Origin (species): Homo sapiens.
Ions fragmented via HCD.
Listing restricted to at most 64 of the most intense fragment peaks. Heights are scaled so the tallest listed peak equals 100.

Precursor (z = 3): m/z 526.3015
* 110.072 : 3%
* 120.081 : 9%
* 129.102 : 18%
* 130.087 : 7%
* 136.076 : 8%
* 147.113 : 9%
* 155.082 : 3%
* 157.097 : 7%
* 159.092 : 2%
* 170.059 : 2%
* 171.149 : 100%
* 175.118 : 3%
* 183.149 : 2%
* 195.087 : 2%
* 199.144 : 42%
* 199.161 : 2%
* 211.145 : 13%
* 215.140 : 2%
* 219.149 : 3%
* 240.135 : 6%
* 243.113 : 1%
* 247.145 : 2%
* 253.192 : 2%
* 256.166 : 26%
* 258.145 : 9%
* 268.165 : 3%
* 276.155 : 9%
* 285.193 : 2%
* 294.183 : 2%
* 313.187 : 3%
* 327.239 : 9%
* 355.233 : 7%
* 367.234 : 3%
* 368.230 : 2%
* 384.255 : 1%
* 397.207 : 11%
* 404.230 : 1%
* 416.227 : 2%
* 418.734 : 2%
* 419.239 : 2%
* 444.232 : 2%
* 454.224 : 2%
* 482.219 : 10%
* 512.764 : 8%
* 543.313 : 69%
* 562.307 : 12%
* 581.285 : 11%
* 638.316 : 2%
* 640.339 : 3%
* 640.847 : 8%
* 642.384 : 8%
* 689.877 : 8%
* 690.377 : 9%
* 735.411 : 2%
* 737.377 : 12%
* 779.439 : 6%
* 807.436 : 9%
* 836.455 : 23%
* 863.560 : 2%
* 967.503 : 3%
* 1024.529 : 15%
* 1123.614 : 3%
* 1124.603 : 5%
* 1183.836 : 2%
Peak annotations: 147.11 (y1), 276.16 (y2), 543.31 (y5), 642.38 (y6), 779.44 (y7), 836.46 (y8), 418.73 (y8^2+), 967.50 (y9), 1024.53 (y10), 512.76 (y10^2+), 562.31 (y11^2+), 640.34 (y13^2+), 689.88 (y14^2+), 199.14 (b2), 355.23 (b4), 129.10 (y1-H2O), 130.09 (y1-NH3), 258.15 (y2-H2O), 313.19 (y6-NH3^2+), 171.15 (a2), 327.24 (a4), 155.08 (internal PG), 157.10 (internal VG), 195.09 (internal GH), 256.17 (internal VVG), 268.17 (internal PGI), 367.23 (internal VPGI), 397.21 (internal PGIE), 110.07 (immonium H), 690.38 (y14^2+ iso1)
Possible sequences:
1. VVVGVVGMGHVPGIEK [0.99]
Mods: none
Molecular formula: C71H121N19O19S
Mass error: +1.3 ppm
Bonds covered: 12 of 15
From protein: TraB domain-containing protein (TRABD, Q9H4I3)
Protein positions: 291-306
Organism: Homo sapiens
Measured neutral mass: 1575.883 Da
Order taken from the database: P12-I14